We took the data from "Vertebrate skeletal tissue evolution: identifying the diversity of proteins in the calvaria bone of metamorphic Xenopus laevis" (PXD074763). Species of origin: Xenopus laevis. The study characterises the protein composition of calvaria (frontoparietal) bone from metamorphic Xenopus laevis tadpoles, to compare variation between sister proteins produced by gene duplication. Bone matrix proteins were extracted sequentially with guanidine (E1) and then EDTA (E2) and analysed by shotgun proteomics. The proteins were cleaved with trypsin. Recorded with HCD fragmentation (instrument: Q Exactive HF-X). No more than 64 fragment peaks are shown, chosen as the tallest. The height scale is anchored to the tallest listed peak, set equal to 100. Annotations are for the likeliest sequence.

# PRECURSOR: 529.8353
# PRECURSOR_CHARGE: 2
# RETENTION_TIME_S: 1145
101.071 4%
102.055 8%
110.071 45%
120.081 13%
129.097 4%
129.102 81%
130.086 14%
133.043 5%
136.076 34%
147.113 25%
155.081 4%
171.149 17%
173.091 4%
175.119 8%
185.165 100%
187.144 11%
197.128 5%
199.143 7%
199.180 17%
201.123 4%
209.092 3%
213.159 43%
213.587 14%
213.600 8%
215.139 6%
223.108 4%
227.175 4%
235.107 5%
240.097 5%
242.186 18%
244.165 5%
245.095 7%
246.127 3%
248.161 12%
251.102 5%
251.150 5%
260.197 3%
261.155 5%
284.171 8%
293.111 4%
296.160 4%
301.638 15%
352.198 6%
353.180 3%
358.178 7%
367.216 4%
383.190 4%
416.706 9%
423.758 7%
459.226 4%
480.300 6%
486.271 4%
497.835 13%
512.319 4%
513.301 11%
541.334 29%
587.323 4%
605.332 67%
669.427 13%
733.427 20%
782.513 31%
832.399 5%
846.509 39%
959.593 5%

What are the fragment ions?
y1+ +K 147.113
y2+ +T 248.161
y5+ +PM(+15.99)I 605.332
y6+ +K 733.427
y6++ 367.216
y7+ +L 846.509
y7++ 423.758
y8+ +I 959.593
y8++ 480.300
b2+ +VI 213.159
y1-H2O+ 129.102
y1-NH3+ 130.086
y4-NH3++ 246.127
y5-CH4SO+ 541.334
y5-H2O+ 587.323
y6-CH4SO+ 669.427
y7-CH4SO+ 782.513
a2+ 185.165
precursor-CH4SO++ 497.835
internal-PM(+15.99)I 358.178
internal-PM(+15.99)IT 459.226
internal-LKPM(+15.99) 486.271

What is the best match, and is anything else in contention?
1. VILKPM(+15.99)ITK (99%)

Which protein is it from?
Pentraxin family member (LOC108699573, A0A1L8FBQ6), residues 46 to 54 (other genes whose proteins hold it: 1).

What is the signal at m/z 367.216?
The ion y6++ gives the peak at m/z 367.216; it corresponds to the last 6 residues (KPMITK), charge 2+.

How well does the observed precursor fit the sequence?
Referenced to the computed m/z of 529.8357, the error is -0.8 ppm.

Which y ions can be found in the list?
y1, y2, y5, y6, y7 and y8.